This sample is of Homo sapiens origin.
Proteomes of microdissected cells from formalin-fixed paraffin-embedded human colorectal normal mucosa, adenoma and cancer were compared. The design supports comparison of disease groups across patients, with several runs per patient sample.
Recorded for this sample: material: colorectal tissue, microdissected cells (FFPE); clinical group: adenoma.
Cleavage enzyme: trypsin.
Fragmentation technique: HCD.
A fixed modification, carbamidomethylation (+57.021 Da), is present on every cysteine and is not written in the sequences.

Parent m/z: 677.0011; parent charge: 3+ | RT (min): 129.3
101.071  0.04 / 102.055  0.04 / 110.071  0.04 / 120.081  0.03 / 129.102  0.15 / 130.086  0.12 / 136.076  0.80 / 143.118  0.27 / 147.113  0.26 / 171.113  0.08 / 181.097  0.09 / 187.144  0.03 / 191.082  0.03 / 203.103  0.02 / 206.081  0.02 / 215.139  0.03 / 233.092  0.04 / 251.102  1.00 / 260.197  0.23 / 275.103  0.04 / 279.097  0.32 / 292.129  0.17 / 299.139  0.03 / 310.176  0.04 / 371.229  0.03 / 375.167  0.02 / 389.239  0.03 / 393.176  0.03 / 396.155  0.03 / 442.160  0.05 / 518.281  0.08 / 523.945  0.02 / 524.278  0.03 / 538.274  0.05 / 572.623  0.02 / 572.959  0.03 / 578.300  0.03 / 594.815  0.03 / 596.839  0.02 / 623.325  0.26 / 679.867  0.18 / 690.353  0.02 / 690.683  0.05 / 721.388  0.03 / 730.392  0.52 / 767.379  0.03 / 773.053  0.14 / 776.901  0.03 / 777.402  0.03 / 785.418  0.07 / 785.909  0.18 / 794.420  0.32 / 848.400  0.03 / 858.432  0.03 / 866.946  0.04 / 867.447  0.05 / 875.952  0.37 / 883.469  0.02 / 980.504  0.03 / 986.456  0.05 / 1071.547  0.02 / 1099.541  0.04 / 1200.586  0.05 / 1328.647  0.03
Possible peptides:
  DYYQTLGLARGASDEEIK [firm, 99%]
Mods: none | Elemental formula: C88H137N23O32 | Mass error: +0.7 ppm | Explained intensity: 84% | Protein match: DnaJ homolog subfamily B member 1 (DNAJB1, P25685) | Location: 4-21 | Taxon: Homo sapiens | Order not shown by the fragments: D1-Y2, A9-R10, G11-D14
Peak annotations: [(101.071, "imm Q"), (102.055, "imm E"), (129.102, "y1-H2O+"), (130.086, "y1-NH3+"), (136.076, "imm Y"), (143.118, "int. LG-CO"), (147.113, "y1+"), (171.113, "int. LG"), (187.144, "int. TL-CO"), (215.139, "int. TL"), (251.102, "a2+"), (260.197, "y2+"), (279.097, "b2+"), (292.129, "int. YQ"), (371.229, "y3-H2O+"), (375.167, "int. YQT-H2O"), (389.239, "y3+"), (393.176, "int. YQT"), (442.160, "b3+"), (518.281, "y4+"), (538.274, "y10++"), (594.815, "y11++"), (623.325, "y12++"), (679.867, "y13++"), (721.388, "y14-H2O++"), (730.392, "y14++"), (785.418, "y15-H2O++"), (785.909, "y15-NH3++"), (794.420, "y15++"), (848.400, "y8+"), (866.946, "y16-H2O++"), (867.447, "y16-NH3++"), (875.952, "y16++")]